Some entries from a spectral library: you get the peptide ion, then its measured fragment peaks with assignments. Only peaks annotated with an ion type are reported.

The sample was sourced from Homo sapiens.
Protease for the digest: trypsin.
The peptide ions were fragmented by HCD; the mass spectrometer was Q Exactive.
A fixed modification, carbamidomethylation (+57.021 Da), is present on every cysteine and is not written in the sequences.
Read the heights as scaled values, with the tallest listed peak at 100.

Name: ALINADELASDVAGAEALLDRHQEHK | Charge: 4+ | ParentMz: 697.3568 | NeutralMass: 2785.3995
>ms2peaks
110.071 [10] imm H
157.133 [45] a2
185.128 [36] b2
186.087 [12] int. NA
217.082 [9] int. DE-CO
228.134 [11] int. IN
245.076 [10] int. DE
266.161 [9] y2-H2O
284.171 [18] y2
430.156 [10] int. NADE
483.291 [8] b5
623.835 [13] y10^2
688.349 [15] y11^2
710.332 [10] b7-NH3
723.867 [17] y12^2
727.359 [30] b7
743.380 [11] y13-H2O^2
743.879 [13] y13-H2O^2 isotope
752.384 [84] y13^2
778.898 [15] y14-H2O^2
779.398 [18] y14-H2O^2 isotope
787.903 [100] y14^2
834.429 [16] y6
837.437 [25] y15^2
840.444 [21] b8
894.950 [24] y16^2
938.466 [42] y17^2
964.982 [9] y18-H2O^2
965.480 [13] y18-NH3^2
973.984 [32] y18^2
1030.525 [10] y19^2
1031.027 [14] y19^2 isotope
1062.542 [8] y8
1113.538 [13] b11
Est. probability: 0.99

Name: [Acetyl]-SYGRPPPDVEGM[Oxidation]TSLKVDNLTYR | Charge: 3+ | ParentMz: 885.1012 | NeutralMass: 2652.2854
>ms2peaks
136.075 [9] imm Y
175.119 [12] y1
215.139 [5] int. LT
504.776 [7] y8^2
506.235 [43] b4
599.279 [4] b11^2
599.781 [4] b11^2 isotope
604.834 [5] y10^2
655.357 [6] y11^2
666.355 [18] y5
757.386 [10] y13^2
781.380 [19] y6
863.767 [100] p-CH4SO^3
871.438 [7] y15^2
879.096 [15] p-H2O^3
880.451 [38] y7
912.418 [32] b8
994.475 [6] b18^2
1008.546 [29] y8
1011.492 [10] b9
1042.536 [9] y19-CH4SO^2
1074.537 [11] y19^2
1121.629 [12] y9
1140.530 [18] b10
1197.547 [12] b11
1208.659 [11] y10
1309.713 [9] y11
1581.745 [5] b15-CH4SO
Est. probability: 0.99

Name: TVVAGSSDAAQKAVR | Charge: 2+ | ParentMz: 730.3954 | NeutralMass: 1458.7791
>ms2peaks
171.112 [9] int. VA
173.128 [69] a2
175.119 [17] y1
201.123 [96] b2
300.191 [40] b3
345.224 [8] y3
545.285 [27] y11^2
580.804 [37] y12^2
630.338 [51] y13^2
672.415 [12] y6
721.384 [8] p-H2O^2
743.450 [24] y7
858.475 [15] y8
945.510 [29] y9
1032.541 [28] y10
1089.561 [98] y11
1142.585 [9] y12-H2O
1160.601 [100] y12
1259.667 [45] y13
Est. probability: 0.99